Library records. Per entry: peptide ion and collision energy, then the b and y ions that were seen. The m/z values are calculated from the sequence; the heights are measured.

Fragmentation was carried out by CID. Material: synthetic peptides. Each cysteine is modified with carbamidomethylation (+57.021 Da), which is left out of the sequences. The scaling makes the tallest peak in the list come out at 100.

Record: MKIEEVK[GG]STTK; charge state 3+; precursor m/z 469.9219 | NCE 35
<peaks>
147.113 = 4 y(1)
175.108 = 11 y(3)++
187.117 = 100 b(3)++
248.160 = 6 y(2)
260.143 = 14 b(2)
316.160 = 8 b(5)++
339.693 = 31 y(5)++
349.208 = 10 y(3)
365.694 = 8 b(6)++
373.227 = 10 b(3)
389.227 = 31 y(6)++
436.240 = 85 y(4)
453.748 = 45 y(7)++
486.763 = 22 b(7)++
502.269 = 13 b(4)
518.269 = 78 y(8)++
530.279 = 5 b(8)++
574.812 = 60 y(9)++
580.803 = 2 b(9)++
631.312 = 41 b(5)
638.859 = 85 y(10)++
678.378 = 45 y(5)
730.380 = 30 b(6)
777.446 = 6 y(6)
906.489 = 7 y(7)
1035.532 = 2 y(8)
</peaks>

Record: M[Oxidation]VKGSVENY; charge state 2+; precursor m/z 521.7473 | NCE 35
<peaks>
182.081 = 29 y(1)
216.617 = 4 b(4)++
247.111 = 9 b(2)
296.124 = 50 y(2)
374.189 = 7 b(7)++
375.206 = 9 b(3)
398.695 = 3 y(7)++
425.167 = 11 y(3)
431.210 = 74 b(8)++
432.228 = 89 b(4)
448.230 = 3 y(8)++
618.328 = 33 b(6)
668.289 = 7 y(6)
747.371 = 100 b(7)
796.384 = 10 y(7)
861.413 = 53 b(8)
</peaks>

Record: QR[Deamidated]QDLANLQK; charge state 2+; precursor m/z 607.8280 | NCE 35
<peaks>
275.171 = 17 y(2)
286.151 = 7 b(2)
357.182 = 2 b(6)++
388.255 = 27 y(3)
414.210 = 3 b(3)
465.256 = 8 y(8)++
470.746 = 3 b(8)++
502.298 = 88 y(4)
529.237 = 6 b(4)
534.775 = 3 b(9)++
543.799 = 7 y(9)++
573.336 = 100 y(5)
642.321 = 2 b(5)
686.420 = 27 y(6)
713.358 = 6 b(6)
801.446 = 38 y(7)
827.401 = 6 b(7)
929.505 = 45 y(8)
940.485 = 6 b(8)
1068.543 = 10 b(9)
1086.590 = 2 y(9)
</peaks>

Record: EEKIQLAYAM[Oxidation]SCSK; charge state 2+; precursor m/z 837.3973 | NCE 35
<peaks>
387.187 = 10 b(3)
481.208 = 24 y(4)
500.271 = 29 b(4)
628.330 = 24 b(5)
699.280 = 57 y(6)
708.355 = 62 y(12)++
720.828 = 5 b(12)++
741.414 = 24 b(6)
764.345 = 10 b(13)++
772.876 = 43 y(13)++
812.451 = 24 b(7)
862.343 = 71 y(7)
933.380 = 100 y(8)
975.515 = 19 b(8)
1046.464 = 81 y(9)
1174.523 = 86 y(10)
1193.587 = 5 b(10)
1287.607 = 38 y(11)
1527.682 = 5 b(13)
</peaks>